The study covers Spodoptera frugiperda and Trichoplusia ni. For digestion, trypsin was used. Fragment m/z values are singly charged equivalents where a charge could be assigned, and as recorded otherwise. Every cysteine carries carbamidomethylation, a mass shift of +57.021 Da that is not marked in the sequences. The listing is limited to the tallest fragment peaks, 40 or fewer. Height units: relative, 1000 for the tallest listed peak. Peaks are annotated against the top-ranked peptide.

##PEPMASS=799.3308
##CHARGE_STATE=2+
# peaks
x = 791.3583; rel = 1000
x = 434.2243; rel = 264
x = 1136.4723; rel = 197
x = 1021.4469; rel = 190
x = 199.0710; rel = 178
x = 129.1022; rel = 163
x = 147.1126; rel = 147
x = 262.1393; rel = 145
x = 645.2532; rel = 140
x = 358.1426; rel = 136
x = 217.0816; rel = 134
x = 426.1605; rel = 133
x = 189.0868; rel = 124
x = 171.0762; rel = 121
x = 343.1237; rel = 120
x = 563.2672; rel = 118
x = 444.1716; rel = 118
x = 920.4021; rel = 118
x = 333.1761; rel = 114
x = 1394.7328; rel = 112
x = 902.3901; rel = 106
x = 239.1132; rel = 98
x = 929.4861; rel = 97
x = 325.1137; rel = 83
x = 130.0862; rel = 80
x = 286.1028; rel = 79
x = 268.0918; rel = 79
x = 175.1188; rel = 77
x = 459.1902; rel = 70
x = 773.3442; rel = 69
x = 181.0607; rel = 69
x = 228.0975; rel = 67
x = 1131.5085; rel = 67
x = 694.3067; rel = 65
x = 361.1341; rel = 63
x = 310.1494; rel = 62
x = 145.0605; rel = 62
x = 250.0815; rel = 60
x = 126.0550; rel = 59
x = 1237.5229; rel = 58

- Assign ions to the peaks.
  147.1126	y1
262.1393	y2
333.1761	y3
434.2243	y4
563.2672	y5
694.3067	y6
791.3583	y7
920.4021	y8
1021.4469	y9
1136.4723	y10
1237.5229	y11
217.0816	b2
361.1341	b4
129.1022	y1-H2O
130.0862	y1-NH3
773.3442	y7-H2O
902.3901	y8-H2O
199.0710	b2-H2O
286.1028	b3-H2O
343.1237	b4-H2O
444.1716	b5-H2O
189.0868	a2
145.0605	internal SG
358.1426	internal EPM
459.1902	internal TEPM
645.2532	internal PMETAD

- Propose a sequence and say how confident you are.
  ESSGTDTEPMETADK - 0.99

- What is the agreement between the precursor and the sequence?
  Since the calculated m/z is 799.3303, the error works out to +0.6 ppm.

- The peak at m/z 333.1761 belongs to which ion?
  m/z: 333.1761 | Ion: y3 | Description: the last 3 residues (ADK), charge 1+

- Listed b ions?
  b2 and b4.

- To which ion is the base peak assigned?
  Identity of m/z 791.3583: y7 - the last 7 residues (PMETADK), charge 1+.